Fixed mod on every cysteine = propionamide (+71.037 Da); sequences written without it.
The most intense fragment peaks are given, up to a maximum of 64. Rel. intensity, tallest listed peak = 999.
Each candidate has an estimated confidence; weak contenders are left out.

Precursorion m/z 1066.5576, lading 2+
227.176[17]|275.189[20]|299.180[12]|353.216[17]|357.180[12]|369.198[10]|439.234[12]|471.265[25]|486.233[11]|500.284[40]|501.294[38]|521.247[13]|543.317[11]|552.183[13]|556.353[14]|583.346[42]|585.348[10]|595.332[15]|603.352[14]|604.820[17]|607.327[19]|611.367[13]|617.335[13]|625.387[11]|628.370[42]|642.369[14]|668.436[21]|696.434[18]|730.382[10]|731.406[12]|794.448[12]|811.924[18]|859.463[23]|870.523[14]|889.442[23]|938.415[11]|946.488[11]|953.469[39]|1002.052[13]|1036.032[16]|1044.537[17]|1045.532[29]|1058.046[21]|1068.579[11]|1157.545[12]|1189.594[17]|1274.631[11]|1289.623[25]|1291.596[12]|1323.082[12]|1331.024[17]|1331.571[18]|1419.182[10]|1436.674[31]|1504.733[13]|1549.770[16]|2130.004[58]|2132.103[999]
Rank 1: ILGADLIFACGETEKPEVR
Match confidence: 0.99
Modifications: only the fixed ones; Chemical formula: C94H154N24O30S; Calculated monoisotopic mass: 2131.0983 Da; Error: +1.1 ppm; Matched intensity: 67%; Bonds covered: 9 of 18; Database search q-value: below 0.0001; Measured neutral mass: 2131.101 Da
Labelled peaks:
mz,ion
500.284,y4
628.370,y5 +K
1044.537,y9
1289.623,y11 +AC
1436.674,y12 +F
1549.770,y13 +I
889.442,y15^2+ +DL
953.469,y17^2+ +GA
227.176,b2 +IL
583.346,b6
696.434,b7 +I
1274.631,b12
1504.733,b14 +TE
668.436,a7
1058.046,parent-17^2+
2132.103,parent

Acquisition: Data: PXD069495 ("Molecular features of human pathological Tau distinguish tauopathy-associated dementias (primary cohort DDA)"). Sample organism: Homo sapiens. Conditions of this sample: material: cerebral cortex; clinical group: chronic traumatic encephalopathy; extract: sarkosyl-insoluble fraction. Proteins were proteolysed with trypsin. Data were collected on timsTOF Pro.